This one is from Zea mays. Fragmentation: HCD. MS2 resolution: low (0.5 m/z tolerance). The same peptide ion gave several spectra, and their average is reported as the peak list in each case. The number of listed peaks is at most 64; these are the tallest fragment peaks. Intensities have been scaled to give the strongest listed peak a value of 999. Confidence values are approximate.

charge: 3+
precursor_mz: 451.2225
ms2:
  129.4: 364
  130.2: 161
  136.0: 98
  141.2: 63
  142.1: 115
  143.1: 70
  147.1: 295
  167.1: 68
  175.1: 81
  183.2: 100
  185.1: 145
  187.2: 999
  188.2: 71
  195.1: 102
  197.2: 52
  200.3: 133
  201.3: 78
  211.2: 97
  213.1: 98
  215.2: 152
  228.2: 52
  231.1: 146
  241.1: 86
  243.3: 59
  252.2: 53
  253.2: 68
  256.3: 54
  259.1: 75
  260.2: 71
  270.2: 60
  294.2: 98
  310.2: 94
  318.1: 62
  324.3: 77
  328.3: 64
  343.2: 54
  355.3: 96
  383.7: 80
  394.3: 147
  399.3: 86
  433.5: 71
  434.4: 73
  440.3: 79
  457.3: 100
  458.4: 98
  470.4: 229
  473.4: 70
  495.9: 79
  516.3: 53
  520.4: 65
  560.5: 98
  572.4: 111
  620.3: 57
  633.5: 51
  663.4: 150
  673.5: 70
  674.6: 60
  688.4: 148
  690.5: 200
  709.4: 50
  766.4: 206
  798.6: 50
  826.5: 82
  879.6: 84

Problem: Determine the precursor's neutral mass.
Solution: Mass (neutral) 1350.646 Da, computed as (m/z − 1.00728) × 3.

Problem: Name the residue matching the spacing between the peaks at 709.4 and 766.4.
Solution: Here the gap is 57.0, a match for glycine (G) with its residue mass of 57.0.

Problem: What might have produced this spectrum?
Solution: TIEELGHDYFK
Conf.: 99%

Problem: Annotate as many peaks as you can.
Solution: 147.1 y1 +K; 294.2 y2 +F; 457.3 y3 +Y; 572.4 y4 +D; 709.4 y5 +H; 355.3 y5(2+); 766.4 y6 +G; 383.7 y6(2+); 879.6 y7 +L; 215.2 b2 +TI; 473.4 b4 +EE; 560.5 y9-18(2+); 197.2 b2-18; 187.2 a2

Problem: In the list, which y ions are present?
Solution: y1, y2, y3, y4, y5, y6 and y7.

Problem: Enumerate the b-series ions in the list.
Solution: b2 and b4.

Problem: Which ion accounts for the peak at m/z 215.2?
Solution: The ion b2 gives the peak at m/z 215.2; it corresponds to the first 2 residues (TI), charge 1+.